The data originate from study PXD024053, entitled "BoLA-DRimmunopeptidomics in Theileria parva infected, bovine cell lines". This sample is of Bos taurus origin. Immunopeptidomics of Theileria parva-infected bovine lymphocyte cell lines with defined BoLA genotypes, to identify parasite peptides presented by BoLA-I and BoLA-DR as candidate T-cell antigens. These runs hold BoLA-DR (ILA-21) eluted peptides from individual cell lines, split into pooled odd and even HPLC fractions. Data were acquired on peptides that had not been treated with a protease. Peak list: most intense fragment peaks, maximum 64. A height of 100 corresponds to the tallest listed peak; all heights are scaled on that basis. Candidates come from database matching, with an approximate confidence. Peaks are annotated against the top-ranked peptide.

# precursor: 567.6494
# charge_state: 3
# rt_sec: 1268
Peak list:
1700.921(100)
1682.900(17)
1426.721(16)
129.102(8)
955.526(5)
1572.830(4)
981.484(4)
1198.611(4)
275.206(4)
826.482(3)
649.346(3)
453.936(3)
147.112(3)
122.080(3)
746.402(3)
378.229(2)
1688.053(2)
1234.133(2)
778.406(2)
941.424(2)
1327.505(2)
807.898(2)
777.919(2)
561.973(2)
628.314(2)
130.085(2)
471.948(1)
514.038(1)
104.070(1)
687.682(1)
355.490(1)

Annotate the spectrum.
147.112 y1 +K, 275.206 y2 +K, 746.402 y6, 378.229 b7^2, 826.482 b8 +A, 955.526 b9 +E, 1198.611 b11 +QD, 649.346 b12^2 +V, 1426.721 b13 +E, 777.919 b14^2 +K, 129.102 y1-H2O, 130.085 y1-NH3, 561.973 prec-NH3^3, 1700.921 prec

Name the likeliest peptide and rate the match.
AKRAKEAAEQDVEKK [99%]

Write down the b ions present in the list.
b7, b8, b9, b11, b12, b13 and b14.